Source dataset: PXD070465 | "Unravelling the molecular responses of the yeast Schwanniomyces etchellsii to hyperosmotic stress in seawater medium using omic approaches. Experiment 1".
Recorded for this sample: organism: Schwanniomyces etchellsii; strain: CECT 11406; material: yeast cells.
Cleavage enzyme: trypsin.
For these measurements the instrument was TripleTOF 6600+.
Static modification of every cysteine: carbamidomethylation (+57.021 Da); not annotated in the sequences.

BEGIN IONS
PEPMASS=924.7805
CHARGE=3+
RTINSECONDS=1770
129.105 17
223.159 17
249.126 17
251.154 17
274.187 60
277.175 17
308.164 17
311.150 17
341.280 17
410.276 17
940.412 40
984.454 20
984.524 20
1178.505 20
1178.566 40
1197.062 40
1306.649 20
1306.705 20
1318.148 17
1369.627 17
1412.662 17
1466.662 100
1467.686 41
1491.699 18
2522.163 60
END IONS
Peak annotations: 274.187: y2 +VR, 940.412: y7, 1369.627: y11, 1466.662: y12 +P, 1197.062: y19++, 2522.163: y20 +E, 1318.148: y21++ +I, 251.154: b2 +HI, 1178.566: b9, 1306.649: b10 +K, 984.454: y16-NH3++, 223.159: a2
Suggested sequence: HIEFFNNYLKPGMQLYVECDVR (confidence 90%)
Mods: only the fixed ones
Molecular formula: C126H186N32O35S2
Monoisotopic mass: 2771.3200 Da
Precursor mass error: -0.1 ppm
Matched intensity: 64%
Bonds covered: 8 of 21
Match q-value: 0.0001
Measured neutral mass: 2771.320 Da
Stretches of unproven order: F4-L9, G12-L15, Y16-D20, V21-R22